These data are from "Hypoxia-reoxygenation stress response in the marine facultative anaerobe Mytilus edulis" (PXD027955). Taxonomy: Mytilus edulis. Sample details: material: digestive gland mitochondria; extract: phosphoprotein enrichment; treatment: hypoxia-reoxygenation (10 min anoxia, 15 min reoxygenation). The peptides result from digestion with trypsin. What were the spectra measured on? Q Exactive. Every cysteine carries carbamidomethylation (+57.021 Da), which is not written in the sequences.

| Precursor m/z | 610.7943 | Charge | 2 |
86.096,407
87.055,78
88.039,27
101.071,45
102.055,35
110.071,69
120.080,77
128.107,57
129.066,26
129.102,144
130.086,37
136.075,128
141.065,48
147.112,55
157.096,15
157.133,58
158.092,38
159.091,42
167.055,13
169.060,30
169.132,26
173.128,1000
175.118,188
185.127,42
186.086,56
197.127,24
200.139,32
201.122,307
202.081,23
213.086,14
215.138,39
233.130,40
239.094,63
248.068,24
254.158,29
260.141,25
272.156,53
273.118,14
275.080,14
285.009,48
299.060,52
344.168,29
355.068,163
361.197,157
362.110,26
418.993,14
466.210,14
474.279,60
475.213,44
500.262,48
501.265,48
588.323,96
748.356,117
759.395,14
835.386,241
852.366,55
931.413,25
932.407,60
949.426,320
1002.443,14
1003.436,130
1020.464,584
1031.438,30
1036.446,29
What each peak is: 175.118 y1+ | 361.197 y2+ | 474.279 y3+ | 588.323 y4+ | 748.356 y5+ | 835.386 y6+ | 949.426 y7+ | 475.213 y7++ | 1020.464 y8+ | 201.122 b2+ | 272.156 b3+ | 158.092 y1-NH3+ | 344.168 y2-NH3+ | 931.413 y7-H2O+ | 932.407 y7-NH3+ | 466.210 y7-H2O++ | 1003.436 y8-NH3+ | 173.128 a2+ | 157.133 int(IA-CO) | 185.127 int(IA) | 186.086 int(AN) | 202.081 int(NS) | 248.068 int(SC) | 273.118 int(ANS) | 275.080 int(CN) | 362.110 int(NSC) | 86.096 imm(L/I) | 87.055 imm(N) | 159.091 imm(W)
Likeliest peptide: SIANSCNIWR
Posterior probability: 0.99
Elemental formula: C51H81N17O16S
Precursor mass error: -2.2 ppm
Explained intensity: 72%
Bonds covered: 8 of 9
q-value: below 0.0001
Organism: Mytilus edulis
Precursor neutral mass: 1219.574 Da
Order taken from the database: S1-I2